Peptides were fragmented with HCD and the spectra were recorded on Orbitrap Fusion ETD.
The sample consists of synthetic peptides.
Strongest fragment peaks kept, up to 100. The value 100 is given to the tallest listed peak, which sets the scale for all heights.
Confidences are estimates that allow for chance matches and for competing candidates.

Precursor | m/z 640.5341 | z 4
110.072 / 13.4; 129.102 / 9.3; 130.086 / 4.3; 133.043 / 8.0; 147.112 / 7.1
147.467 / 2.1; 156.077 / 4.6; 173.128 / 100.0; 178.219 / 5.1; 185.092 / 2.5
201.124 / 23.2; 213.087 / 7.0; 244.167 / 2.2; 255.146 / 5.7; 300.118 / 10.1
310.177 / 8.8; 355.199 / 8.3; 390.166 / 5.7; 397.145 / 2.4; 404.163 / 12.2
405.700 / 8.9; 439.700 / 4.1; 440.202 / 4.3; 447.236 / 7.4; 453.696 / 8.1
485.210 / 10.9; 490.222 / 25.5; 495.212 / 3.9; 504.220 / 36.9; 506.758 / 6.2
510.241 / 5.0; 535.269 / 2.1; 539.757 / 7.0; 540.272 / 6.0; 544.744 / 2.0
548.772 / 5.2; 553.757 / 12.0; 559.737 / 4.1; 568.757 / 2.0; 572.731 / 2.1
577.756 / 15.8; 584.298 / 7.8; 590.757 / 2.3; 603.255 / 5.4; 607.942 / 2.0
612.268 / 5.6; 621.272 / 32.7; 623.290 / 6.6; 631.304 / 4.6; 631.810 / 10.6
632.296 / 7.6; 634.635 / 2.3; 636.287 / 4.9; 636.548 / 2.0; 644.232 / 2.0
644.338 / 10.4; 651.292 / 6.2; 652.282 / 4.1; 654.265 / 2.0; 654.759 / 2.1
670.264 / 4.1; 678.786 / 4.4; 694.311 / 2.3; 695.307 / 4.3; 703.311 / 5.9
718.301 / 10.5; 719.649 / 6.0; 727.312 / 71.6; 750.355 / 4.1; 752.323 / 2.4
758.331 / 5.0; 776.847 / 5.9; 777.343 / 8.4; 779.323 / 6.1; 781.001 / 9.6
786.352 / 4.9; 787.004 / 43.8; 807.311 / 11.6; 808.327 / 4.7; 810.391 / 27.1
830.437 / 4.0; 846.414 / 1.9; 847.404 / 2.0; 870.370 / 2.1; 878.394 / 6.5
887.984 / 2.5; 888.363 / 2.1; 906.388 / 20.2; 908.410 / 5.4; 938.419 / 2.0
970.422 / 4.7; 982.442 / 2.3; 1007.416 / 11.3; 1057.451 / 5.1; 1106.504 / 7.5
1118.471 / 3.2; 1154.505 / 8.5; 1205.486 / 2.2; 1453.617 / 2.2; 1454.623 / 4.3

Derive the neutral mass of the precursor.
In daltons, 2558.107, from (m/z − 1.00728) × 4.

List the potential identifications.
SISDGHSWHVPDSPSC[Carbamidomethyl]PEHHYK
How sure: 99%

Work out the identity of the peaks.
173.128 is a2, 727.312 is y12^2+, 787.004 is y20^3+, 504.220 is b9^2+, 621.272 is y10^2+, 810.391 is y6, 201.124 is b2, 577.756 is y9^2+, 110.072 is imm H, 404.163 is int EHH, 553.757 is b10^2+, 485.210 is y12^3+, 718.301 is y12-H2O^2+, 300.118 is int PDS, 129.102 is y1-H2O, 405.700 is y6^2+, 310.177 is y2, 1154.505 is y9, 777.343 is y13^2+ iso1, 133.043 is imm C(cam), 584.298 is y4, 1106.504 is b10, 447.236 is y3, 147.112 is y1, 213.087 is int PD, 719.649 is y18^3+, 776.847 is y13^2+, 703.311 is b13^2+, 612.268 is y10-H2O^2+, 1057.451 is y8, 510.241 is int SWHV, 786.352 is b15-H2O^2+, 970.422 is y7, 678.786 is y11^2+, 130.086 is y1-NH3, 440.202 is b12^3+, 495.212 is b9-H2O^2+, 185.092 is int SP, 397.145 is int SDGH, 694.311 is b13-H2O^2+, 1453.617 is y12, 870.370 is b8, 544.744 is b10-H2O^2+, 568.757 is y9-H2O^2+, 938.419 is y15^2+, 644.232 is int PDSPSC[Carbamidomethyl]

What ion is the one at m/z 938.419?
The annotation at m/z 938.419 is y15^2+, which stands for the last 15 residues (WHVPDSPSCPEHHYK), charge 2+.

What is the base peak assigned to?
The ion at m/z 173.128 is a2, corresponding to the first 2 residues (SI), charge 1+, minus CO.